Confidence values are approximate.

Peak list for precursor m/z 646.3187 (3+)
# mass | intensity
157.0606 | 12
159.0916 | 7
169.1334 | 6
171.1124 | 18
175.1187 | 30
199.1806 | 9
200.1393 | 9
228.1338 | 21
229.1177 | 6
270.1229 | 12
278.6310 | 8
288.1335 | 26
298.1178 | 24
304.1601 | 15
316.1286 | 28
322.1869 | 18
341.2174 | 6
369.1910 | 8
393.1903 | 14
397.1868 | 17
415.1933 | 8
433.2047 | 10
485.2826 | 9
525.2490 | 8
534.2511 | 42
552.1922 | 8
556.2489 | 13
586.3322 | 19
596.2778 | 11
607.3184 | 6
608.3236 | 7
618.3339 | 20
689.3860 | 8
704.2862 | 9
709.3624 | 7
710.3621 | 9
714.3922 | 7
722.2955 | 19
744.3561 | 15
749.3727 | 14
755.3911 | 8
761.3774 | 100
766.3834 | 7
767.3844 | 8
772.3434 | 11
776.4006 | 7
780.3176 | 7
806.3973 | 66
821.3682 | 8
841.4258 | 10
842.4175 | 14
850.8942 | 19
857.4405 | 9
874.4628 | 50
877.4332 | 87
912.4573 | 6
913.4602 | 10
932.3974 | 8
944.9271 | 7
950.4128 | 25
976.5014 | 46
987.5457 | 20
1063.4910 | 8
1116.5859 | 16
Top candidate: VAYTDGDVEIINLTEER, probability 99%
Formula: C83H133N21O32; Calculated monoisotopic mass: 1935.9426 Da; Mass error: -4.3 ppm; Explained intensity: 38%; Cleavages seen: 10 of 16; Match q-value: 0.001; Protein: Neurofilament heavy polypeptide isoform X1 (LOC104245078, A0A1U7Y487); Protein positions: 699-715; Order taken from the database: V1-A2, Y3-D7, N12-L13
Labelled peaks:
| m/z | ion |
|---|---|
| 175.1187 | y_1 |
| 304.1601 | y_2 |
| 433.2047 | y_3 |
| 534.2511 | y_4 |
| 761.3774 | y_6 |
| 874.4628 | y_7 |
| 987.5457 | y_8 |
| 1116.5859 | y_9 |
| 171.1124 | b_2 |
| 722.2955 | b_7 |
| 821.3682 | b_8 |
| 950.4128 | b_9 |
| 1063.4910 | b_10 |
| 415.1933 | y_3-H2O |
| 744.3561 | y_6-NH3 |
| 857.4405 | y_7-NH3 |
| 704.2862 | b_7-H2O |
| 932.3974 | b_9-H2O |
| 341.2174 | internal IIN |

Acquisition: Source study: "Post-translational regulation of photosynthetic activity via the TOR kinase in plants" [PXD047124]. The sample was taken from Nicotiana benthamiana. Conditions of this sample: material: leaf; treatment: AZD-8055 (TOR inhibitor); dose: 10 µM. The digestion used trypsin. Peptides were fragmented with HCD and the spectra were recorded on Q Exactive.